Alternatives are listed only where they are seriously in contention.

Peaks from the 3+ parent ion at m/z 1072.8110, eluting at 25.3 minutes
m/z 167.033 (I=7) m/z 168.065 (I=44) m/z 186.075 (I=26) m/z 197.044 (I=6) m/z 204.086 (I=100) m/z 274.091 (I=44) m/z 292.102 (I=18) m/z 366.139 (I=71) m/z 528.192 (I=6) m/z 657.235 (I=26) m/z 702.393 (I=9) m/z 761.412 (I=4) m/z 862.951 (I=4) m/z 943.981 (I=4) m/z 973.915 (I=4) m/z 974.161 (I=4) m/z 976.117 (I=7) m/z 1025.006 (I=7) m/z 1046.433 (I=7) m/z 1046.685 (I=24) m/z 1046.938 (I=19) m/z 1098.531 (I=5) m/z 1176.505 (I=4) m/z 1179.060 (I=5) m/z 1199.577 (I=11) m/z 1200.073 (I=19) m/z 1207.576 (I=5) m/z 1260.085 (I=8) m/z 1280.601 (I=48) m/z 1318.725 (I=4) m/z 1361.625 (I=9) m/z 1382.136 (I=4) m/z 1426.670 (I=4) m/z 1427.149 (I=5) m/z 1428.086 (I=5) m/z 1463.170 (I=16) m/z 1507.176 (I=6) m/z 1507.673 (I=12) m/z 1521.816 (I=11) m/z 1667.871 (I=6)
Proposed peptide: not identified
Precursor neutral mass: 3215.411 Da

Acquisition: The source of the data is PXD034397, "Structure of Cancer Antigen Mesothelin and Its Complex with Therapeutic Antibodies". The sample is from Homo sapiens. Affinity-purified mesothelin reduced, alkylated, trypsin digested; nano-LC-MS/MS on Orbitrap Fusion Tribrid with HCD-triggered CID based on glycan oxonium ions. Conditions of this sample: material: patient ascites, purified mesothelin; extract: affinity purified, trypsin digest. The protein sample was treated with trypsin for digestion. Spectra from Orbitrap Fusion.